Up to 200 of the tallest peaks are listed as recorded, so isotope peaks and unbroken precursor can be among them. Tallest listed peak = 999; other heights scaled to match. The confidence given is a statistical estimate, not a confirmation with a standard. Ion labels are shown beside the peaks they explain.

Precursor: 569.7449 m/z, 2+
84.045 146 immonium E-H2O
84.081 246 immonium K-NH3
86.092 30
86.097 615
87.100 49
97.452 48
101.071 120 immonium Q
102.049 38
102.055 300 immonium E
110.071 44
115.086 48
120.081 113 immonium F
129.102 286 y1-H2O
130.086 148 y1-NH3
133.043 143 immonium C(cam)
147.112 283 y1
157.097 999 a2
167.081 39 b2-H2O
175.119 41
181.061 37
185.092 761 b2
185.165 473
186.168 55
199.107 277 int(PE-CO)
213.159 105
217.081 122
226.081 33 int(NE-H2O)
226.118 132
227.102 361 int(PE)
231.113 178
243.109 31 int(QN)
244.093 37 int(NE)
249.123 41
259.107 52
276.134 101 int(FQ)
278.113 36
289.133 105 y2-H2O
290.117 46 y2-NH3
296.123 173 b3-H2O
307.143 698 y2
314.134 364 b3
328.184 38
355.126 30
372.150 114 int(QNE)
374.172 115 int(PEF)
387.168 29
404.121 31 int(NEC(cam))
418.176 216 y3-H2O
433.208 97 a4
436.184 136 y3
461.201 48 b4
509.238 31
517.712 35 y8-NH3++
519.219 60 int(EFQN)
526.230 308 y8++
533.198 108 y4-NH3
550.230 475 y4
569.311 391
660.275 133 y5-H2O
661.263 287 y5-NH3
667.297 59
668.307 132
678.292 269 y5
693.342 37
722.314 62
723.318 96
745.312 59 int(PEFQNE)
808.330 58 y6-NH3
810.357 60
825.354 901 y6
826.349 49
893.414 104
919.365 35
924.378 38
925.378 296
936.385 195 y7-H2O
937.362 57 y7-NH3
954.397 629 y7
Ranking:
#1 SPEFQNEC(cam)K [99%]
PTMs: carbamidomethylation on C8
Calculated mass: 1137.4761 Da
Precursor mass error: -0.7 ppm
Share of listed intensity explained: 74%
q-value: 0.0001
Source protein: Exported protein IBIS1 (PBANKA_1365500, A0A509AT96)
Position in protein: 207-215
Protein's organism: Plasmodium berghei
Residues the ladder does not order: none

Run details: Digestion: trypsin. Instrument = Q Exactive Plus.